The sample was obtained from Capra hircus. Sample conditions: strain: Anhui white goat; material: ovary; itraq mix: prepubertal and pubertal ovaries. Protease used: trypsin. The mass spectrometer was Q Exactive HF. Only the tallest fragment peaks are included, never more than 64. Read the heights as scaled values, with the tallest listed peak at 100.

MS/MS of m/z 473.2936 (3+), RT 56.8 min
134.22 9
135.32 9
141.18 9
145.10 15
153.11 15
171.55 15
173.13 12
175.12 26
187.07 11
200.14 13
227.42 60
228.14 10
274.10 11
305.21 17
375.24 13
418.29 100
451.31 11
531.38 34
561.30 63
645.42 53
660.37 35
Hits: {"(itraq8)-LINLVGESLR": 0.99}
Mods: an iTRAQ 8-plex tag on the N-terminus
Molecular formula: C56[13C]7H112N17[15N]O18
Calculated monoisotopic mass: 1416.8607 Da
Precursor mass error: -1.2 ppm
Intensity explained: 72%
Bond coverage: 7 of 9
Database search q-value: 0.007
Measured neutral mass: 1416.859 Da
Order not fixed by the main ion series: G6-E7, S8-L9
Explained peaks: 418.29 [b1], 561.30 [y5], 645.42 [b3], 660.37 [y6], 531.38 [b2], 175.12 [y1], 305.21 [cleaved tag], 375.24 [y3], 200.14 [int(IN-28)], 187.07 [int(GE)], 274.10 [int(GES)], 228.14 [int(IN)]